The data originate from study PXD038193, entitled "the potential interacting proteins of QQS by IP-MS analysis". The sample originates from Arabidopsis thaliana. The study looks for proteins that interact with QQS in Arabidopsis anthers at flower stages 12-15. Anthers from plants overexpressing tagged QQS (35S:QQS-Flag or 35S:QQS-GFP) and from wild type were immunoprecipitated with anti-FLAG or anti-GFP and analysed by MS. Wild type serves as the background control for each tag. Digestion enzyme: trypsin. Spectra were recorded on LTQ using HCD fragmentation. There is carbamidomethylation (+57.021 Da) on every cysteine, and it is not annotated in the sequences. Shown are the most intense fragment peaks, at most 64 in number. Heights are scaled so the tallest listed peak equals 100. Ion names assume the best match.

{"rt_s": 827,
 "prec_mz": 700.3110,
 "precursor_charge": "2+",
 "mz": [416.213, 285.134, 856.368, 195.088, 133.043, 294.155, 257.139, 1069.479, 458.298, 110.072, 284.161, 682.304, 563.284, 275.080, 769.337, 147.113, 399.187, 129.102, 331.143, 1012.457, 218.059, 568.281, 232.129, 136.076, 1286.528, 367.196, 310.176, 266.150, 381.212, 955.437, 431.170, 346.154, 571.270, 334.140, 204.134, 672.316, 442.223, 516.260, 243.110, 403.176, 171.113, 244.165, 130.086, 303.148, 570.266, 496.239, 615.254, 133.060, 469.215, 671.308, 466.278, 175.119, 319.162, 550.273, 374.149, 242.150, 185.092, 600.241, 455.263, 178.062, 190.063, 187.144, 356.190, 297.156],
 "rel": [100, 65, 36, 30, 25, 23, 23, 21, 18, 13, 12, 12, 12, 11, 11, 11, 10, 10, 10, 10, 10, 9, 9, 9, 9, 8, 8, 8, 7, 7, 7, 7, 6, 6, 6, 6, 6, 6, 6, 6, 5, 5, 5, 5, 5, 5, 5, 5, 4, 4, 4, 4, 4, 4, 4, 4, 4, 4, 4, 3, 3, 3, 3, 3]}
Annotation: y1-H2O 129.10; y1-NH3 130.09; imm(C(cam)) 133.04; imm(Y) 136.08; y1 147.11; b2 171.11; internal-GCG 275.08; a3 303.15; y2 310.18; b3 331.14; internal-CGGV 374.15; y3 381.21; y9-H2O 2+ 469.22; y4 496.24; y12 2+ 615.25; y6 682.30; y7 769.34; y8 856.37; y9 955.44; y10 1012.46; y11 1069.48; y13 1286.53
Proposed peptide: IGCGGVSSGEDAYK
Confidence: near certain
Monoisotopic mass: 1398.6085 Da
Mass error: -0.8 ppm
Explained intensity: 33%
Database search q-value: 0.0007
Neutral mass: 1398.607 Da
Termini: one end was not made by the enzyme